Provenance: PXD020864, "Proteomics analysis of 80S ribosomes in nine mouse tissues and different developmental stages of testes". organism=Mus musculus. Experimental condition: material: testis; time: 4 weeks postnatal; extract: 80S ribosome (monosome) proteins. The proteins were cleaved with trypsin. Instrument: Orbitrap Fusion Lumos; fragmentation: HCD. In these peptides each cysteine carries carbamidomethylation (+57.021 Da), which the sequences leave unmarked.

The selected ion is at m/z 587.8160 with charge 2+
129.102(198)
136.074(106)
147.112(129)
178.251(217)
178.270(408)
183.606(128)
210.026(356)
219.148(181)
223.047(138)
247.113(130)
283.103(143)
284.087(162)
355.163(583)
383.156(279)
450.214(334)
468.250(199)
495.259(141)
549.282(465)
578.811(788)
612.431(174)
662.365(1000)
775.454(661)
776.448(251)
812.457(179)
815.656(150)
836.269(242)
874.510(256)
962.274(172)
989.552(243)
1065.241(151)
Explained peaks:
662.365  y6
578.811  precursor-H2O++
775.454  y7
549.282  y5
450.214  y4
383.156  b4-NH3
874.510  y8
989.552  y9
812.457  b8
284.087  b3-NH3
283.103  b3-H2O
495.259  b5-H2O
Ranking:
1. QGDVILVSGMR (99%)
PTMs: none
Molecular formula: C49H87N15O16S
Calculated mass: 1173.6176 Da
Mass error: -0.1 ppm
From protein: Nuclear pore membrane glycoprotein 210-like (Nup210l, Q9D2F7)
Species: Mus musculus
Precursor neutral mass: 1173.617 Da
Residues the ladder does not order: Q1-G2, G9-R11